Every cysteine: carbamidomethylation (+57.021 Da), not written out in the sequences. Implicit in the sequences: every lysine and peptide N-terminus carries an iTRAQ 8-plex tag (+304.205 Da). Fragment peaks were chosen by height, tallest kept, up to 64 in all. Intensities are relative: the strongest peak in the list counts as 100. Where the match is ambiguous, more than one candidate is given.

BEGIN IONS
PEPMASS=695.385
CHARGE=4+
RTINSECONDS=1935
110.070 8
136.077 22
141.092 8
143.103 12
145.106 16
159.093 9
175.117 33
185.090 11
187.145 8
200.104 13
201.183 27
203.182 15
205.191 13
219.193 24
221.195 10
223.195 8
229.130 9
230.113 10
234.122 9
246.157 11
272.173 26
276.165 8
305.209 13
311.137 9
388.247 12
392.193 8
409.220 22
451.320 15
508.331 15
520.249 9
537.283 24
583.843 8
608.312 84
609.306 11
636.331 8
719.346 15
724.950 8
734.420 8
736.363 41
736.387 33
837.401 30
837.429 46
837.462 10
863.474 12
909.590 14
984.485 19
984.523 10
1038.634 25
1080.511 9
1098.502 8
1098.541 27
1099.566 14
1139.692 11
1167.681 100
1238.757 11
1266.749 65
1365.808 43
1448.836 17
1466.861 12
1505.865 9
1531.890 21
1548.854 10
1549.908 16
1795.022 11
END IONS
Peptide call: TAKEEVVTTLNFTQAQYAR (prob. 0.99)
Mods: only the fixed ones
Matched intensity: 61%
Bonds covered: 15 of 18
From protein: Unconventional myosin-Ia (MYO1A, A0ABI7Y613)
Location: 431-449
Organism: Felis catus
Order not fixed by the main ion series: T1-K3, T9-L10
Assigned peaks:
136.077  imm(Y)
175.117  y1
200.104  internal QA
229.130  y2-17
230.113  internal TQ
246.157  y2
305.209  whole tag
392.193  y3-17
409.220  y3
520.249  y4-17
537.283  y4
608.312  y5
719.346  y6-17
736.363  y6
837.429  y7
909.590  b3
984.485  y8
1038.634  b4
1080.511  y9-18
1098.541  y9
1167.681  b5
1238.757  a6
1266.749  b6
1365.808  b7
1448.836  b8-18
1466.861  b8
1549.908  b9-18
1795.022  b11

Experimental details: Sample source (organism): Felis catus. Conditions of this sample: time: 7 days post-infection. Protease for the digest: trypsin. Instrument = TripleTOF 5600.